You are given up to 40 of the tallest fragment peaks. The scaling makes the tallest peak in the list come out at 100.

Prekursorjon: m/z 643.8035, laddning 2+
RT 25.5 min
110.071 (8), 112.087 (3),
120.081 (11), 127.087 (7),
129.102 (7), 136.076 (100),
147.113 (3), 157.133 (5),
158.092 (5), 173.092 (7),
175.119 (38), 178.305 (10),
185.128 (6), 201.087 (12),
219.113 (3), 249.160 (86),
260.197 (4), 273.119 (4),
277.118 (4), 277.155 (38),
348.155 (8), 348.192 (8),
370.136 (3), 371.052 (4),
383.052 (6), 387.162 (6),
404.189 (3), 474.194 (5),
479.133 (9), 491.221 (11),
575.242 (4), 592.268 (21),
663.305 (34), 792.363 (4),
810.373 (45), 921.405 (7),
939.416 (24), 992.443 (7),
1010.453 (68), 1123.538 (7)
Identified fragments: immonium R-NH3 at 112.087, immonium F at 120.081, immonium Y at 136.076, internal-LA-CO at 157.133, y1-NH3 at 158.092, internal-AT at 173.092, y1 at 175.119, internal-LA at 185.128, internal-AE at 201.087, internal-FA at 219.113, a2 at 249.160, y2-NH3 at 273.119, internal-EF at 277.118, b2 at 277.155, internal-AEF at 348.155, b3 at 348.192, y3-NH3 at 387.162, y3 at 404.189, y4-NH3 at 474.194, y4 at 491.221, y5-NH3 at 575.242, y5 at 592.268, y6 at 663.305, y7-H2O at 792.363, y7 at 810.373, y8-H2O at 921.405, y8 at 939.416, y9-H2O at 992.443, y9 at 1010.453, y10 at 1123.538
What it could be:
- YLAEFATSNDR [99%]
Modifications: none
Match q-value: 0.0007
Protein: 14-3-3 protein epsilon (O3P69_009845, A0AAW0SNI1)
Protein's organism: Scylla paramamosain
Order not shown by the fragments: N9-D10

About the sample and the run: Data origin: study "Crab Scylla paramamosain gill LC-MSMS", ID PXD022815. Species of origin: Scylla paramamosain. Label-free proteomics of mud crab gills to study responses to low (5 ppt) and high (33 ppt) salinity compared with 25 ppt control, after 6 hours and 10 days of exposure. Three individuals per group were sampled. enzyme=trypsin. Spectra from Orbitrap Fusion Lumos, fragmentation method HCD.